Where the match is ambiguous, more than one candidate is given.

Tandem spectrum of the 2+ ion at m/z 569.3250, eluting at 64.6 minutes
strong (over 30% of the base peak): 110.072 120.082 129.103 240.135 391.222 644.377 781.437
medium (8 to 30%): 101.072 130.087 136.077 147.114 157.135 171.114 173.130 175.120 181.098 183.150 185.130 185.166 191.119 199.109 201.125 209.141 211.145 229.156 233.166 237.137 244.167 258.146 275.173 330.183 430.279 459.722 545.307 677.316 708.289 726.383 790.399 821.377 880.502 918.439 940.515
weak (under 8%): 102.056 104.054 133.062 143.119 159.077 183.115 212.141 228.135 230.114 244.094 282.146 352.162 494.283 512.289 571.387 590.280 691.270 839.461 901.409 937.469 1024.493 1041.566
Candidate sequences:
1. GSLVHVDAALR	0.99
Theoretical neutral mass: 1136.6302 Da
Precursor mass error: +4.6 ppm
Explained intensity: 32%
Bond coverage: 6 of 10
Source protein: Single-stranded DNA-binding protein (RIM1, Q5AA01)
Taxon: Candida albicans
Observed mass: 1136.635 Da
Specificity: one end was not made by the enzyme
Interpreted peaks: 110.072 = imm(H); 175.120 = y1; 240.135 = b3-H2O; 258.146 = b3; 352.162 = HVD internal; 391.222 = y7 2+; 430.279 = y4; 545.307 = y5; 644.377 = y6; 781.437 = y7; 880.502 = y8

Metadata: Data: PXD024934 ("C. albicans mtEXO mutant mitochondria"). organism=Candida albicans. Experimental condition: material: isolated mitochondria; extract: FASP trypsin digest. Protease for the digest: trypsin. The instrument was LTQ Orbitrap Elite, and the fragmentation method was HCD.